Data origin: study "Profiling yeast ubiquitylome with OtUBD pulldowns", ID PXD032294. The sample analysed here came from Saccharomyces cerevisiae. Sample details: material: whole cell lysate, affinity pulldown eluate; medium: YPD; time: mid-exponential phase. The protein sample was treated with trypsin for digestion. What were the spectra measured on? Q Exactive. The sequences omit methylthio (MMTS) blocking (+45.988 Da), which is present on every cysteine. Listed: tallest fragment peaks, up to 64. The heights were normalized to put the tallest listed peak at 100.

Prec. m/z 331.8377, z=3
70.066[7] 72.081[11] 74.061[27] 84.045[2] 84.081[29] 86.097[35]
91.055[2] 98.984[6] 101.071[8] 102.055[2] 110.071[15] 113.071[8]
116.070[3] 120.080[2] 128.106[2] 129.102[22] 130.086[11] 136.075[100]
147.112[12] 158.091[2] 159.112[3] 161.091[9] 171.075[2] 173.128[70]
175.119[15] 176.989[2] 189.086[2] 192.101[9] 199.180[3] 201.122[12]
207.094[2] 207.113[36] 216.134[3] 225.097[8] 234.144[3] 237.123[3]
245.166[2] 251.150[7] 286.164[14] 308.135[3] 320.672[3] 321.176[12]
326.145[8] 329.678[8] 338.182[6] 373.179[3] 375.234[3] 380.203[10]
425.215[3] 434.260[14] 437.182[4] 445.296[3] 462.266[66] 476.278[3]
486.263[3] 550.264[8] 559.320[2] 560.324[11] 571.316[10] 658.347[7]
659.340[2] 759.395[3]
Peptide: AYTSHLSSK [0.99]
Modifications: none; Mass error: -1.4 ppm; Intensity explained: 71%; Backbone bonds with an ion: 7 of 8; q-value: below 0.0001; Protein match: Cytochrome b-c1 complex subunit 10, mitochondrial (QCR10, P37299); Measured neutral mass: 992.491 Da; Order taken from the database: A1-Y2
Peak assignments: Y immonium (136.075), int LS-CO (173.128), a2 (207.113), L/I immonium (86.097), K-NH3 immonium (84.081), y1²⁺ (74.061), y1-H2O (129.102), H immonium (110.071), y4 (434.260), y5²⁺ (286.164), y1 (147.112), y3 (321.176), int LS (201.122), y1-NH3 (130.086), y7²⁺ (380.203), y5 (571.316), y3²⁺ (161.091), int TSH (326.145), int SH (225.097), y6²⁺ (329.678), y6 (658.347), int HL (251.150), int SHL (338.182), y2-H2O (216.134), y7 (759.395), int TSH-H2O (308.135), y2 (234.144), y6-H2O²⁺ (320.672), int SHLS (425.215), int TS (189.086), int TS-H2O (171.075)